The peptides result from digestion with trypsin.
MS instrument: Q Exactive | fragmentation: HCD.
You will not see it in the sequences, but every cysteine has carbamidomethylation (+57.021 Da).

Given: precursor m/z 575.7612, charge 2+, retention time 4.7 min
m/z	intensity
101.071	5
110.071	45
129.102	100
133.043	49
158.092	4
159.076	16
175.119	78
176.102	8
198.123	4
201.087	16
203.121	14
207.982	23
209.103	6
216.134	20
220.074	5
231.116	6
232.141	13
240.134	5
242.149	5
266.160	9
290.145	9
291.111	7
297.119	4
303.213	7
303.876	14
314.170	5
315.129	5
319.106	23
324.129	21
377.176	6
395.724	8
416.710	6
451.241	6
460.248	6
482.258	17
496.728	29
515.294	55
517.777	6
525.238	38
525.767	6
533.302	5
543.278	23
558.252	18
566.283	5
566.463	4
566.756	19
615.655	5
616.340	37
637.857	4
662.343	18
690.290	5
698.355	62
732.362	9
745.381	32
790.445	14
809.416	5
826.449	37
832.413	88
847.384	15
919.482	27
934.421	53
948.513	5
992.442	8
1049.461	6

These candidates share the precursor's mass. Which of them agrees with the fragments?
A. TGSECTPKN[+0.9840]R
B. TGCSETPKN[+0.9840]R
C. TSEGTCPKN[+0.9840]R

Choice B (TGCSETPKN[+0.9840]R).

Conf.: 99%
Peak identities: immonium C(cam) 133.043 | y(1)-NH3 158.092 | b(2) 159.076 | y(1) 175.119 | y(2) 290.145 | a(3) 291.111 | b(3) 319.106 | y(7)++ 416.710 | y(8)++ 496.728 | y(4) 515.294 | y(9)++ 525.238 | p-H2O++ 566.756 | y(5) 616.340 | y(6) 745.381 | y(7) 832.413 | y(8) 992.442 | y(9) 1049.461